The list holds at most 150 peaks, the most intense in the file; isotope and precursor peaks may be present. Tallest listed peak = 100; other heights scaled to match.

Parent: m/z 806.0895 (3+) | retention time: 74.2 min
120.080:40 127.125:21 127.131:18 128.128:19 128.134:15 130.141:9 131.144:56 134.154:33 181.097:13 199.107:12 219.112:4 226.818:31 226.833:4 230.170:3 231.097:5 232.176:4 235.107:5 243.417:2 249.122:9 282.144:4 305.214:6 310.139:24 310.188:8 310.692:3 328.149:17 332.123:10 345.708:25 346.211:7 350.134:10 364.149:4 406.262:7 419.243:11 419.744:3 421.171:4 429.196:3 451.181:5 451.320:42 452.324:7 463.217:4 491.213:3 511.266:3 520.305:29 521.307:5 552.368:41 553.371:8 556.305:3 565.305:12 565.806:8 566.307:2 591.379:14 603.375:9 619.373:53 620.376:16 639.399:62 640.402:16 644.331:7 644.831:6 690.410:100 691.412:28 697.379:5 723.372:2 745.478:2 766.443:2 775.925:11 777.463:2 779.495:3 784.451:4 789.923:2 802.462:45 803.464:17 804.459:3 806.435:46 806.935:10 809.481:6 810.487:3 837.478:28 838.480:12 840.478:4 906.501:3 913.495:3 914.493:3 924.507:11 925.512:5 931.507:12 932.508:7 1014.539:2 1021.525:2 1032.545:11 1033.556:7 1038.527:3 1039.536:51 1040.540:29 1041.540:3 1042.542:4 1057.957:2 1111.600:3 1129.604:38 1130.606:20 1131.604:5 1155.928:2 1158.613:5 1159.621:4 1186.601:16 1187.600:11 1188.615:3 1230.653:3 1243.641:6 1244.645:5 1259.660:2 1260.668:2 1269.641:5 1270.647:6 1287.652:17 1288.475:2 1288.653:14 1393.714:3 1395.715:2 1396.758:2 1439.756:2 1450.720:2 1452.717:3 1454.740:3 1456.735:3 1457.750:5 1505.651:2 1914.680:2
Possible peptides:
- (tmtpro)-TNVAFSDFTPTEYSTK(tmtpro), probability 99%
Molecular formula: C97[13C]14H168N20[15N]4O35 | Matched intensity: 81% | Observed mass: 2415.247 Da
Annotation:
451.32: y1 +K(tmtpro)
552.37: y2 +T
639.40: y3 +S
802.46: y4 +Y
931.51: y5 +E
1032.55: y6 +T
1129.60: y7 +P
565.31: y7^2
1230.65: y8 +T
406.26: b1 +(tmtpro)-T
520.31: b2 +N
619.37: b3 +V
690.41: b4 +A
837.48: b5 +F
924.51: b6 +S
1039.54: b7 +D
1186.60: b8 +F
1287.65: b9 +T
784.45: y4-H2O
913.50: y5-H2O
1014.54: y6-H2O
1111.60: y7-H2O
556.31: y7-H2O^2
906.50: b6-H2O
1021.53: b7-H2O
1269.64: b9-H2O
591.38: a3
809.48: a5
1158.61: a8
1259.66: a9
181.10: int TP-H2O
199.11: int TP
219.11: int AF
231.10: int TE
235.11: int FS
249.12: int FT
310.14: int PTE-H2O
328.15: int PTE
332.12: int FSD-H2O
350.13: int FSD
364.15: int DFT
421.17: int AFSD
429.20: int TPTE
451.18: int SDFT
491.21: int PTEY
120.08: imm F
305.21: cleaved tag
127.13: tag reporter
127.13: tag reporter
128.13: tag reporter
128.13: tag reporter
130.14: tag reporter
131.14: tag reporter
134.15: tag reporter
452.32: y1 13C
521.31: b2 13C
553.37: y2 13C
565.81: y7^2 13C
566.31: y7^2 13C2
620.38: b3 13C
640.40: y3 13C
691.41: b4 13C
803.46: y4 13C
810.49: a5 13C
838.48: b5 13C
914.49: y5-H2O 13C
925.51: b6 13C
932.51: y5 13C
1033.56: y6 13C
1040.54: b7 13C
1041.54: b7 13C2
1130.61: y7 13C
1131.60: y7 13C2
1159.62: a8 13C
1187.60: b8 13C
1260.67: a9 13C
1270.65: b9-H2O 13C
1288.65: b9 13C

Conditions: Proteolytic enzyme: trypsin. The instrument was Orbitrap Fusion Lumos.